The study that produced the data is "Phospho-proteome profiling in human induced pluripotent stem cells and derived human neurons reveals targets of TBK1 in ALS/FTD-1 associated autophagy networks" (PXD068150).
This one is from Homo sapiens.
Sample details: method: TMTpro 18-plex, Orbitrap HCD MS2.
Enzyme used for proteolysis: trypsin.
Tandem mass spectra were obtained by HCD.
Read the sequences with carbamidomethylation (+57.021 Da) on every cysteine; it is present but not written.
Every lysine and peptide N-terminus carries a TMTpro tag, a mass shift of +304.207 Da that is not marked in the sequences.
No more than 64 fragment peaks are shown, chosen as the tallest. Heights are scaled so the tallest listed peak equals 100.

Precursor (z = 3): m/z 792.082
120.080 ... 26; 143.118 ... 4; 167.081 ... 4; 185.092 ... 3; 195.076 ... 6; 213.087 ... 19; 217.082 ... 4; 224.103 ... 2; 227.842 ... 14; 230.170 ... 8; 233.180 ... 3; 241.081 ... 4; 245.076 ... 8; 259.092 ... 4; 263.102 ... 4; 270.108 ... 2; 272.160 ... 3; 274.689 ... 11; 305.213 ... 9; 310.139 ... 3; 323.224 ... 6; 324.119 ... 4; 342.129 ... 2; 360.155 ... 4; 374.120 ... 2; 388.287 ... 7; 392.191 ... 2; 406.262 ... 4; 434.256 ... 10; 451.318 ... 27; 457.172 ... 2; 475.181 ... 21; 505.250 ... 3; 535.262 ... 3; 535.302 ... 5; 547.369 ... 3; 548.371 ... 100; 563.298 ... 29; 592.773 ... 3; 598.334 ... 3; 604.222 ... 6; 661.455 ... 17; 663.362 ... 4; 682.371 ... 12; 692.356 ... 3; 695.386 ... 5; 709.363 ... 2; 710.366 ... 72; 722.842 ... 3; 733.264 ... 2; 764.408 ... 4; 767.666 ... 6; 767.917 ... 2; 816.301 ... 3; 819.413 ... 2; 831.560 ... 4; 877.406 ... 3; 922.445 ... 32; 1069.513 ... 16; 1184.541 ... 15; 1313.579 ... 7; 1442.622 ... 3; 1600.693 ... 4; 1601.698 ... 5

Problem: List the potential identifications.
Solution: EEFPDFDEETGILPK, 99%

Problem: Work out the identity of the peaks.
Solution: 120.080 = imm(F), 185.092 = PD-CO internal, 213.087 = PD internal, 217.082 = DE-CO internal, 241.081 = EE-H2O internal, 245.076 = DE internal, 259.092 = EE internal, 263.102 = DF internal, 272.160 = TGI internal, 274.689 = y2 2+, 305.213 = cleaved tag, 360.155 = FPD internal, 374.120 = DEE internal, 406.262 = a1, 434.256 = b1, 451.318 = y1, 475.181 = PDFD internal, 535.302 = a2, 548.371 = y2, 563.298 = b2, 604.222 = PDFDE internal, 661.455 = y3, 682.371 = a3, 692.356 = b3-H2O, 710.366 = b3, 733.264 = PDFDEE internal, 831.560 = y5, 922.445 = b5, 1069.513 = b6, 1184.541 = b7, 1313.579 = b8, 1442.622 = b9, 1600.693 = b11, 1601.698 = b11 M+1

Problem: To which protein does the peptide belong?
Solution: ATP-dependent RNA helicase DHX8 (DHX8, Q14562), residues 414 to 428.